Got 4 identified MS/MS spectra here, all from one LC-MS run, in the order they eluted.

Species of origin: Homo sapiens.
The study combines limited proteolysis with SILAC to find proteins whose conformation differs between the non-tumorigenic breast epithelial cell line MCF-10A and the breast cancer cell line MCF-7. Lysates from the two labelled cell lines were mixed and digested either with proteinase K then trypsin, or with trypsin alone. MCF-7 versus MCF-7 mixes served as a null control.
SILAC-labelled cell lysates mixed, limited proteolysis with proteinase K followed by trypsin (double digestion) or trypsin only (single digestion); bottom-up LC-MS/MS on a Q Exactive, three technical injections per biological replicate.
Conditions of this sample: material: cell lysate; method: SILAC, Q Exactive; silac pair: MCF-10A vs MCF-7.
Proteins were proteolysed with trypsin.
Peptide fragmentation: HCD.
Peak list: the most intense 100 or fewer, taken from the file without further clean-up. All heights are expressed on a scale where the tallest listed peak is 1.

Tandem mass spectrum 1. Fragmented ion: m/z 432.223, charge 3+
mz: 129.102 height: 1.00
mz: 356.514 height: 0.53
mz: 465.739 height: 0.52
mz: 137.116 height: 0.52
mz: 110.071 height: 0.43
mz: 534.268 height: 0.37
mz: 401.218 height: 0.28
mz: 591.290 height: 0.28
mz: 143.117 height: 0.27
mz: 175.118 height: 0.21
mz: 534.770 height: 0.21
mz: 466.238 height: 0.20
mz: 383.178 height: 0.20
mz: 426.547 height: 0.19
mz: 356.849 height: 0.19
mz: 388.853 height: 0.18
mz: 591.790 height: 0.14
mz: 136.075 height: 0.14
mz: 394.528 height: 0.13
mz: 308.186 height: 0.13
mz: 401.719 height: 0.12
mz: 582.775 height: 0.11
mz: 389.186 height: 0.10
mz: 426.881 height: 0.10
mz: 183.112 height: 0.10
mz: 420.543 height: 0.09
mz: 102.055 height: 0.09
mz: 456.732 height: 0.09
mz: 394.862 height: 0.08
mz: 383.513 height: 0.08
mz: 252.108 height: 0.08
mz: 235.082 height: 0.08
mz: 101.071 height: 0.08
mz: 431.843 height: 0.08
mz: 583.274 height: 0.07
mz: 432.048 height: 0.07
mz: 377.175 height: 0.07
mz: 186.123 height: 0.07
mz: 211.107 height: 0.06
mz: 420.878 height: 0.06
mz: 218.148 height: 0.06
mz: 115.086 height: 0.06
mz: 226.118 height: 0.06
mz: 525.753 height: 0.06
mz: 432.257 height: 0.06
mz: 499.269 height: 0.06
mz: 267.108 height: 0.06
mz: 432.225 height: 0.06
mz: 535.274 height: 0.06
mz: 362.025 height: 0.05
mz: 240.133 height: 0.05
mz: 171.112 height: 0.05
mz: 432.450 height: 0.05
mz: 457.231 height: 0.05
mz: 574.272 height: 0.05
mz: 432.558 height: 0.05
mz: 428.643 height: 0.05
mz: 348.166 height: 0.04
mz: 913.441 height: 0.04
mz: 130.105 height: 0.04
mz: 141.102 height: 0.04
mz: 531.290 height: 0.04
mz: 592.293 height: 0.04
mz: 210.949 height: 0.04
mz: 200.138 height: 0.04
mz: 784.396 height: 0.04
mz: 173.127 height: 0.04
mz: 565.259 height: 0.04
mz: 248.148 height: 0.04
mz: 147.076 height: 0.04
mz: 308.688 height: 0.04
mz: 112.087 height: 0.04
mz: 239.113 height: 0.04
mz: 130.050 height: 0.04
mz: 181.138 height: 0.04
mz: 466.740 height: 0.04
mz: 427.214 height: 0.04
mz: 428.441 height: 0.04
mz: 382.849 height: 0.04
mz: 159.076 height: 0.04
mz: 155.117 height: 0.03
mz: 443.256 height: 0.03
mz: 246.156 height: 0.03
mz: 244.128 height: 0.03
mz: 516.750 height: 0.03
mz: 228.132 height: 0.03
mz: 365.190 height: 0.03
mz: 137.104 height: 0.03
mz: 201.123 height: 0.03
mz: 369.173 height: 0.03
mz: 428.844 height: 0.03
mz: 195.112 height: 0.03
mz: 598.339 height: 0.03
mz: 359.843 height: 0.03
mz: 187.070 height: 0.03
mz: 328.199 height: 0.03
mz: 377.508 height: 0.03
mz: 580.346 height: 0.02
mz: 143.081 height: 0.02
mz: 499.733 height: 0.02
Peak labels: 356.51: y(9)+++, 465.74: y(8)++, 110.07: Imm-H, 534.27: y(9)++, 401.22: y(7)++, 591.29: y(10)++, 175.12: y(1), 534.77: y(9)++ isotope, 466.24: y(8)++ isotope, 426.55: precursor-NH3+++, 356.85: y(9)+++ isotope, 591.79: y(10)++ isotope, 394.53: y(10)+++, 308.19: y(5)++, 401.72: y(7)++ isotope, 582.78: y(10)-NH3++, 426.88: precursor-NH3+++ isotope, 102.06: Imm-E, 456.73: y(8)-H2O++, 394.86: y(10)+++ isotope, 583.27: y(10)-NH3++ isotope, 211.11: b(2)-NH3, 525.75: y(9)-NH3++, 499.27: y(4)-NH3, 432.23: precursor+++, 535.27: y(9)++ 2nd isotope, 457.23: y(8)-H2O++ isotope, 432.56: precursor+++ isotope, 348.17: b(3)-NH3, 913.44: y(8)-NH3, 592.29: y(10)++ 2nd isotope, 200.14: a(2), 784.40: y(7)-NH3, 308.69: y(5)++ isotope, 112.09: Imm-R-NH3, 466.74: y(8)++ 2nd isotope, 427.21: precursor-NH3+++ 2nd isotope, 246.16: y(2), 228.13: b(2), 365.19: b(3), 598.34: y(5)-NH3
Rank 1: INHEGEVNRAR, almost certain, 99%
Modifications: none; Calculated monoisotopic mass: 1293.6538 Da; Cleavages seen: 7 of 10

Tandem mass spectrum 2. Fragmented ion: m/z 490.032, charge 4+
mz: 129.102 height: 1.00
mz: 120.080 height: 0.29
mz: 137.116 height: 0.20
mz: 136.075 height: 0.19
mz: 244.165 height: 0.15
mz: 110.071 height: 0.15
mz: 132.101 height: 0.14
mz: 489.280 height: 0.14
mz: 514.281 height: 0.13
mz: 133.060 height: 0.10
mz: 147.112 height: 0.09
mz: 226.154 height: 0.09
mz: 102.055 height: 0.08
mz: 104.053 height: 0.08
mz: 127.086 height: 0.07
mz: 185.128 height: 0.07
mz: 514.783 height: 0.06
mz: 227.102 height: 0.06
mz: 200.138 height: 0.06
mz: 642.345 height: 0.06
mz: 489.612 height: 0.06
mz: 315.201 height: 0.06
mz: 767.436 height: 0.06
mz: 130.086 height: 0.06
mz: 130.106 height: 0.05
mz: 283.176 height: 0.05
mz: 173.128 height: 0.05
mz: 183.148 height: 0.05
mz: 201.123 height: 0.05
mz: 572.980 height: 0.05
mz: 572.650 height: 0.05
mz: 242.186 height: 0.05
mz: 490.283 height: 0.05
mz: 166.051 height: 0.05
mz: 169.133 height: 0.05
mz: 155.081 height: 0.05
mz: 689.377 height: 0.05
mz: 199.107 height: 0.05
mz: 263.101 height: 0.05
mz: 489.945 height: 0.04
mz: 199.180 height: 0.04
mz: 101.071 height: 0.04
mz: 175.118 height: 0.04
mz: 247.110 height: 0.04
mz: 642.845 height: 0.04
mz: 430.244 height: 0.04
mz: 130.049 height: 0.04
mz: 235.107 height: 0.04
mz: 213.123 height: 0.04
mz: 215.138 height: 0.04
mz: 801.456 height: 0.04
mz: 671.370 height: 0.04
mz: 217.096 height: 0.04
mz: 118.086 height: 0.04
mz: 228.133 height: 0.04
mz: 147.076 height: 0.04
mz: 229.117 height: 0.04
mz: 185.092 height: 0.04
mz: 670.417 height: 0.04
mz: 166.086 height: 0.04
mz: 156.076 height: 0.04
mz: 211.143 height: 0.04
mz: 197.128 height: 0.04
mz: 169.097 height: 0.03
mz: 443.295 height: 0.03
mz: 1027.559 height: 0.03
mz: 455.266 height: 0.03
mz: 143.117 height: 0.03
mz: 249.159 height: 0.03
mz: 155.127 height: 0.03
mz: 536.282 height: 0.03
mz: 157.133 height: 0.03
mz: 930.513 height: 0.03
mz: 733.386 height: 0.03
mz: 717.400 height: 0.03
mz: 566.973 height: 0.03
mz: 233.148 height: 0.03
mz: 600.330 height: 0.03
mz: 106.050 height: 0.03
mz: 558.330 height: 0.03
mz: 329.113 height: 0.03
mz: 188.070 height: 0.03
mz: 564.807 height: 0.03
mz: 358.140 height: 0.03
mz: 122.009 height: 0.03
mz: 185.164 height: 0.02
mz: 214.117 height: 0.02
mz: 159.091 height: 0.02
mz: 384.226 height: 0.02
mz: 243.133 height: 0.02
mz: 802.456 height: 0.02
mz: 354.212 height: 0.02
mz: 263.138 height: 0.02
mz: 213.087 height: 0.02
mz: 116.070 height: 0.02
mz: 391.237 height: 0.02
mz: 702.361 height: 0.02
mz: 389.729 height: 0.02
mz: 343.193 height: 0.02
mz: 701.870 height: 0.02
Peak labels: 129.10: y(1)-H2O, 120.08: Imm-F, 244.17: y(2), 514.28: y(9)++, 147.11: y(1), 226.15: y(2)-H2O, 102.06: Imm-E, 104.05: Imm-M, 514.78: y(9)++ isotope, 315.20: y(3), 130.09: y(1)-NH3, 130.11: y(1)-H2O isotope, 283.18: internal KGP, 572.98: y(15)+++ isotope, 572.65: y(15)+++, 242.19: b(2), 430.24: internal GPKF, 801.46: y(7), 670.42: y(6), 443.30: y(4), 1027.56: y(9), 930.51: y(8), 358.14: internal MPE, 802.46: y(7) isotope, 343.19: y(9)+++
Rank 1: LKGPKFKMPEMNIKAPK, almost certain, 99%
Modifications: none; Calculated monoisotopic mass: 1956.1053 Da; Cleavages seen: 9 of 16; Protein's organism: Homo sapiens

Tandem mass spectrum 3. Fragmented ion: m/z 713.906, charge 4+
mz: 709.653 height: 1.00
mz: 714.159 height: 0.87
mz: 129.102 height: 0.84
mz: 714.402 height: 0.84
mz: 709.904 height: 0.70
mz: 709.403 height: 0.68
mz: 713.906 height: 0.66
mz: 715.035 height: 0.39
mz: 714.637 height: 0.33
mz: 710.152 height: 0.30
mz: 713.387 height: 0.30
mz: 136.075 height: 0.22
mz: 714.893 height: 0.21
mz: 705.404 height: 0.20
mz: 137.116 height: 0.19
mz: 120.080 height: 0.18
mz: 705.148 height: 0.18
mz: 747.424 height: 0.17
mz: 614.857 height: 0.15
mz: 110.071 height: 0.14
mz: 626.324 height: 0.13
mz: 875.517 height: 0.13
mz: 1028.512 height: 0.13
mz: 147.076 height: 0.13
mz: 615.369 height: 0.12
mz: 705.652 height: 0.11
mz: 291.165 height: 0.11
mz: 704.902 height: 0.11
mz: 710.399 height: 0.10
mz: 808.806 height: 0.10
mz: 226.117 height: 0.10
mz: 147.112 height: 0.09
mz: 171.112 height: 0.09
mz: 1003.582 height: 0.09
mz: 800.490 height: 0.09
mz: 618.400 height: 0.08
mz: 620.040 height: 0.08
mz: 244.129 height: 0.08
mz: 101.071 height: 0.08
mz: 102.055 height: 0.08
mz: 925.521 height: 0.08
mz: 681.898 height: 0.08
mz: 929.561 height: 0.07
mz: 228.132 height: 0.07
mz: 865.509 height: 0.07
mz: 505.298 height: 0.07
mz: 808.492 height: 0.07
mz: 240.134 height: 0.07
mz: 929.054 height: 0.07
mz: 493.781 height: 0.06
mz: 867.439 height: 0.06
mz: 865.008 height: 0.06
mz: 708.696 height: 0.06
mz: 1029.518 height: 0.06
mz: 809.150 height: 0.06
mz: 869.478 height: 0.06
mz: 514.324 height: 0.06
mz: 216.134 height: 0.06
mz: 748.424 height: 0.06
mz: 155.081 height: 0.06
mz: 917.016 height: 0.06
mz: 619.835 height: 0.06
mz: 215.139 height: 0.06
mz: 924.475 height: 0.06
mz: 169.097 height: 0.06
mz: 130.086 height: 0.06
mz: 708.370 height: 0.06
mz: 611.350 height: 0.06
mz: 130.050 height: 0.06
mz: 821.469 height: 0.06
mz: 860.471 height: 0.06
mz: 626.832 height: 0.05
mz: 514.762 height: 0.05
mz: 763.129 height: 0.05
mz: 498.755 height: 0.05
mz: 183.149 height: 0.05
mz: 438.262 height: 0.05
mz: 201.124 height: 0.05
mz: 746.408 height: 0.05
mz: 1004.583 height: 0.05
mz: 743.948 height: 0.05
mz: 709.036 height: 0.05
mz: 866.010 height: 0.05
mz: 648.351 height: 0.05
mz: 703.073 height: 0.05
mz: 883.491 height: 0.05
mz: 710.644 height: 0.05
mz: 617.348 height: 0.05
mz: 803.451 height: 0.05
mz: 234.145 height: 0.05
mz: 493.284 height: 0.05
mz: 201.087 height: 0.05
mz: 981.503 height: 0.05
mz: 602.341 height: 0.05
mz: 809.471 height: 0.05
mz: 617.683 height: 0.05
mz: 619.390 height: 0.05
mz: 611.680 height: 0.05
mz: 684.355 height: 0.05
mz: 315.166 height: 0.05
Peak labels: 709.65: precursor-NH3++++, 714.16: precursor++++ isotope, 129.10: y(1)-H2O, 709.90: precursor-NH3++++ isotope, 709.40: precursor-H2O++++, 713.91: precursor++++, 710.15: precursor-NH3++++ 2nd isotope, 747.42: y(7), 110.07: Imm-H, 875.52: y(8), 615.37: y(11)++, 291.17: y(3), 710.40: precursor-NH3++++ 3rd isotope, 147.11: y(1), 1003.58: y(9), 800.49: y(14)++, 101.07: Imm-Q, 102.06: a(1), 925.52: b(16)++, 929.56: y(16)++ isotope, 865.51: y(15)++ isotope, 505.30: y(5), 929.05: y(16)++, 493.78: y(9)-NH3++, 865.01: y(15)++, 216.13: y(2)-H2O, 748.42: y(7) isotope, 917.02: b(16)-NH3++, 130.09: y(1)-NH3, 860.47: b(15)-NH3++, 498.76: b(9)++, 438.26: y(8)++, 1004.58: y(9) isotope, 743.95: y(13)++, 866.01: y(15)++ 2nd isotope, 617.35: b(16)+++, 234.15: y(2), 493.28: y(9)-H2O++, 617.68: b(16)+++ isotope
Rank 1: EGDKHTLSKKELKELIQKELTIGSK, almost certain, 99%
Modifications: none; Calculated monoisotopic mass: 2851.6019 Da; Cleavages seen: 12 of 24; Protein's organism: Homo sapiens

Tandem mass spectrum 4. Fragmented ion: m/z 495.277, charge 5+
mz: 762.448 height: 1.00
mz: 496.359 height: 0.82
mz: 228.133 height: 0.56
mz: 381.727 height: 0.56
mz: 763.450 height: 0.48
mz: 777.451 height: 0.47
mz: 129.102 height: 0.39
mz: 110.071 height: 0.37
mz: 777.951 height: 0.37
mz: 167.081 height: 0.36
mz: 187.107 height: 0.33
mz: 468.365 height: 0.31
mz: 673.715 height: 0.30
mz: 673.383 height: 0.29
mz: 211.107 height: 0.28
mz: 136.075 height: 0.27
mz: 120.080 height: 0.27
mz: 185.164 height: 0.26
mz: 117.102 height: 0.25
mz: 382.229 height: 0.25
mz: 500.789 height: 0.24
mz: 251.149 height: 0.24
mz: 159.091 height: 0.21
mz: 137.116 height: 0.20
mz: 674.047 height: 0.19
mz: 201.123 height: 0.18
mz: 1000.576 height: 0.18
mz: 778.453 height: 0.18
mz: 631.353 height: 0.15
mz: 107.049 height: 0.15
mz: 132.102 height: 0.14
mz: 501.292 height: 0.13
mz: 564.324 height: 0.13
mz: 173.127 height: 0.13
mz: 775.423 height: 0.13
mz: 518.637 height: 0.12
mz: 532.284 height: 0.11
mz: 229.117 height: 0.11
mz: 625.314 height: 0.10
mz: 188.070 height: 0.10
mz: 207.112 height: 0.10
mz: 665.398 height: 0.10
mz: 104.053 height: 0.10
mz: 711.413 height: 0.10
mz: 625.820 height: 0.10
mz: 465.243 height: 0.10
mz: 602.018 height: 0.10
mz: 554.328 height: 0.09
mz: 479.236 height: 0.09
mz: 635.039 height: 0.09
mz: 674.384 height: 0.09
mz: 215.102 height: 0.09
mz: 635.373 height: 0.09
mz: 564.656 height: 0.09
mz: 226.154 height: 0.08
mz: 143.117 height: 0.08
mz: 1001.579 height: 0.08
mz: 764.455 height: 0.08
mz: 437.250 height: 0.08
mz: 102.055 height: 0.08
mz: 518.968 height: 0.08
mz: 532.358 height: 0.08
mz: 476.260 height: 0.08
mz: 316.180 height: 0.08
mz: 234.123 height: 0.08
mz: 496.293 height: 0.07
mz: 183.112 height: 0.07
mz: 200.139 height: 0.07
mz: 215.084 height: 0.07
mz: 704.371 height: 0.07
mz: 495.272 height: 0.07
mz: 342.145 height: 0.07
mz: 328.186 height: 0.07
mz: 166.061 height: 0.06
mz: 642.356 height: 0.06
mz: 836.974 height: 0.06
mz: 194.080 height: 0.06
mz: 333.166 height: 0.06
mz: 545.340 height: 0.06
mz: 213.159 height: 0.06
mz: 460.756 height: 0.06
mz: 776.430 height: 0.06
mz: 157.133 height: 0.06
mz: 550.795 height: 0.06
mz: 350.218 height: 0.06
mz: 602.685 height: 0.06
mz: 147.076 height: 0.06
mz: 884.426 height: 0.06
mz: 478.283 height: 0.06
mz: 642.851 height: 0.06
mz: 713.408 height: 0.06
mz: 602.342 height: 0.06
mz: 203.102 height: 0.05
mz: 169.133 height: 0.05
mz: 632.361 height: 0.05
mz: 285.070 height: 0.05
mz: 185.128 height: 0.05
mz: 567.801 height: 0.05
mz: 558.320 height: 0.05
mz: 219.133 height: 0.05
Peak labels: 777.45: y(14)++, 129.10: y(1)-H2O, 110.07: Imm-H, 777.95: y(14)++ isotope, 673.72: y(18)+++ isotope, 673.38: y(18)+++, 500.79: y(8)++, 674.05: y(18)+++ 2nd isotope, 1000.58: y(8), 778.45: y(14)++ 2nd isotope, 501.29: y(8)++ isotope, 564.32: y(15)+++, 775.42: y(6), 518.64: y(14)+++, 104.05: Imm-M, 465.24: internal DVLH, 602.02: y(16)+++, 554.33: internal PGKATV, 635.04: y(17)+++, 674.38: y(18)+++ 3rd isotope, 635.37: y(17)+++ isotope, 564.66: y(15)+++ isotope, 1001.58: y(8) isotope, 102.06: Imm-E, 518.97: y(14)+++ isotope, 215.08: a(2), 342.15: b(3), 328.19: internal VID, 836.97: y(15)-H2O++, 545.34: y(4), 776.43: y(6) isotope, 350.22: internal VLH
Rank 1: [Gln->pyro-Glu]-QMVIDVLHPGKATVPKTEIREK, almost certain, 99%
Modifications: cyclisation to pyroglutamate on the N-terminus; Calculated monoisotopic mass: 2471.3570 Da; Cleavages seen: 9 of 21; Protein's organism: Homo sapiens